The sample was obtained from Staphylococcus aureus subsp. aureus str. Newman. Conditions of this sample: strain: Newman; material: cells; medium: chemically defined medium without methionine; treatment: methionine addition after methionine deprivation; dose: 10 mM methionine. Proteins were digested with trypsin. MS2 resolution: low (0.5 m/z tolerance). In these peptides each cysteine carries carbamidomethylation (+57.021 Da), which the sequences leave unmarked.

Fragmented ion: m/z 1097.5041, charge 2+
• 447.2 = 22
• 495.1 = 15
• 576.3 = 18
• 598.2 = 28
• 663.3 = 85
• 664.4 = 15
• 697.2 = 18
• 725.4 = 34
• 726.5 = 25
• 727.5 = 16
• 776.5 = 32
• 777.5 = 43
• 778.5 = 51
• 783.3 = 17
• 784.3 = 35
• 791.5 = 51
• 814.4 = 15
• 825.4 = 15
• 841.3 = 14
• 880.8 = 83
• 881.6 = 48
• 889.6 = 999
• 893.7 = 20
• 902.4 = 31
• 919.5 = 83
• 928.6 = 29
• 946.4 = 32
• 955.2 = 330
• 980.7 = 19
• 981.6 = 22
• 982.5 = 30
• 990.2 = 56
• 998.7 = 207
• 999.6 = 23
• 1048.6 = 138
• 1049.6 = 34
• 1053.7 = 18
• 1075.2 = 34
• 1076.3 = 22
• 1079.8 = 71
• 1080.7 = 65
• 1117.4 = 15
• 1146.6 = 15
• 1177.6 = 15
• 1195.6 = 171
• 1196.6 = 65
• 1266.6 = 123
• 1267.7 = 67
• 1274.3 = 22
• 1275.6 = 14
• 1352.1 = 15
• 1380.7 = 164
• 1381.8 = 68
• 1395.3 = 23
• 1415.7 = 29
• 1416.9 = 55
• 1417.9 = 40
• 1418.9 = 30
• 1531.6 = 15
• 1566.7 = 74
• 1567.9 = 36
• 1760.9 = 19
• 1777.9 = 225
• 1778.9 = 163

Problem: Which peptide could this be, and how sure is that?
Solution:
  VVSMPNWNAFEQQSEEYK[Label:13C(6)15N(2)], 99%

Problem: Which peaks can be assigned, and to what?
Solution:
y3: 447.2
y4: 576.3
y5: 663.3
y6: 791.5
y7: 919.5
y8: 1048.6
y9: 1195.6
y10: 1266.6
y11: 1380.7
y12: 1566.7
y14: 1777.9
y14^2: 889.6
y15^2: 955.2
y16^2: 998.7
b7: 814.4
b8: 928.6
b10: 1146.6
b11: 1275.6
y7-17: 902.4
b9-18: 981.6
b9-17: 982.5
y14-18^2 or y14-17^2: 880.8
y5 iso1: 664.4
y8 iso1: 1049.6
y9 iso1: 1196.6
y10 iso1: 1267.7
y11 iso1: 1381.8
y12 iso1: 1567.9
y14 iso1: 1778.9

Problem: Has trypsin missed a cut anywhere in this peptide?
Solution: No, none.